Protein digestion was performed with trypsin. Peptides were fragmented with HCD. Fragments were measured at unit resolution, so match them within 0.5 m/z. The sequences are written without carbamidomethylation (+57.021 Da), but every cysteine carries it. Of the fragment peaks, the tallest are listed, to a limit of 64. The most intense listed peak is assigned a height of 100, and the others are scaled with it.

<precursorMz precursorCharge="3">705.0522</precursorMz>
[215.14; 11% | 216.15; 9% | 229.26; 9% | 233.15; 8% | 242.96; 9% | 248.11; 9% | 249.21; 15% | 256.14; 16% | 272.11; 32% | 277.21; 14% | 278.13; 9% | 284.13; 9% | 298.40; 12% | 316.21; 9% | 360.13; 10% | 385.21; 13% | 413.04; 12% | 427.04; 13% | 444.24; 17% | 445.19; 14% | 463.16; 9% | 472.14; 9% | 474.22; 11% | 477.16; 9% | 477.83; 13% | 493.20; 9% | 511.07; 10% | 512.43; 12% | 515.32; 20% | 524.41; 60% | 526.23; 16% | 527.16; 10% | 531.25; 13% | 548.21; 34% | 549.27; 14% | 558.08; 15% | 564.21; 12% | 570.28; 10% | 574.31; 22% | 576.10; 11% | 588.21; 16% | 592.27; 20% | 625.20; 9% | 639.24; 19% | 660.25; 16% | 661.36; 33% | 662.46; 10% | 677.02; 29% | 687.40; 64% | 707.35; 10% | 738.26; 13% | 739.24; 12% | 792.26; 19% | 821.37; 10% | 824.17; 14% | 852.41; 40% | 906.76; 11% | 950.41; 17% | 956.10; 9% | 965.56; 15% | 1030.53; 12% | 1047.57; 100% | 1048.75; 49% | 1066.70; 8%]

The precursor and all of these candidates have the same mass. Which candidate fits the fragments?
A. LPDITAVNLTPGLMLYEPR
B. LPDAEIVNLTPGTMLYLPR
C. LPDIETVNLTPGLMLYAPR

Option B.

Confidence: almost certain
Interpreted peaks: 272.11 = y(2) | 385.21 = y(3) | 524.41 = y(9)++ | 526.23 = b(5) | 531.25 = y(4)-NH3 | 548.21 = y(4) | 549.27 = y(4) 13C | 639.24 = b(6) | 661.36 = y(5) | 662.46 = y(5) 13C | 738.26 = b(7) or y(13)++ | 792.26 = y(6) | 852.41 = b(8) | 950.41 = y(8) | 965.56 = b(9) | 1047.57 = y(9) | 1048.75 = y(9) 13C | 1066.70 = b(10)